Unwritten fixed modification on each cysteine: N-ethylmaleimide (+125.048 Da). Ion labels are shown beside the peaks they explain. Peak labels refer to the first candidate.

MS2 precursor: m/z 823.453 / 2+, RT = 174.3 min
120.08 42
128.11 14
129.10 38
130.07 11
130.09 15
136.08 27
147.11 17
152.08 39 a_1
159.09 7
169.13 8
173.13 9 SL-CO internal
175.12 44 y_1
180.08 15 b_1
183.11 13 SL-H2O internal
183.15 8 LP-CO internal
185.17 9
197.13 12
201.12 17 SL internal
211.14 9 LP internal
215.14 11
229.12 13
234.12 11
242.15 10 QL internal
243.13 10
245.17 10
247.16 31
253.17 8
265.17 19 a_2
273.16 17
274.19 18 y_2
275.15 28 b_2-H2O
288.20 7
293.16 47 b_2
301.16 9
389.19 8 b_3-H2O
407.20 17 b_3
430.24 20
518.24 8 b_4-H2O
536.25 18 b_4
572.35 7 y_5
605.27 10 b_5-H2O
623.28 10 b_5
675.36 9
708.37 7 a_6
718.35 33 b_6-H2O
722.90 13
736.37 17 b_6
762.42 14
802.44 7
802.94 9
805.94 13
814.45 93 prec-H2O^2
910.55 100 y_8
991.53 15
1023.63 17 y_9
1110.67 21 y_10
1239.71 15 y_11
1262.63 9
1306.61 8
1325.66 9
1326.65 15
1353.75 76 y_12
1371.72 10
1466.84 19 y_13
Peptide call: [Acetyl]-HLNESLPQLNALVR (prob. 85%); alternatively another sequence or form (prob. 15%)
Modified residues: acetylation on the N-terminus
Formula: C72H120N22O22
Theoretical neutral mass: 1644.8948 Da
Intensity explained: 61%
Bonds covered: 9 of 13
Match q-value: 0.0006
Protein match: C11.1, isoform A (c11.1, Q9W350)
Position in protein: 970-983
Order not fixed by the main ion series: P7-L9, N10-L12

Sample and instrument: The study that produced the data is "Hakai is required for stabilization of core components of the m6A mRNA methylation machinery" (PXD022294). The analysed material came from Drosophila melanogaster. Experimental condition: strain: S2R+; material: cells; genotype: control knockdown (lacZ dsRNA). Digestion protease: trypsin. Fragmentation by HCD; spectra measured on Q Exactive Plus.